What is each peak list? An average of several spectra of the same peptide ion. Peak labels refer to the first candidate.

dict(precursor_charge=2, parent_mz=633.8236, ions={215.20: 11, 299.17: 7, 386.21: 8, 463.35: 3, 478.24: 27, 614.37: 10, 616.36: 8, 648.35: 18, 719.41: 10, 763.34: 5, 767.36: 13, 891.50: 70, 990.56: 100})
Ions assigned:
  463.35 a4
  478.24 y4
  648.35 y6
  719.41 y7
  891.50 y9
  990.56 y10
Best hit: YIVDGAAVAEMK (fairly high, 90%)
Mods: none; Molecular formula: C56H91N13O18S; Cleavages seen: 5 of 11; Source protein: PF03932 family protein CutC (cutC, P67826); Order not fixed by the main ion series: Y1-I2, D4-G5, A7-V8, A9-K12

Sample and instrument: The biological material was derived from Escherichia coli. Fragmentation: HCD. Fragment m/z values are accurate only to about 0.5.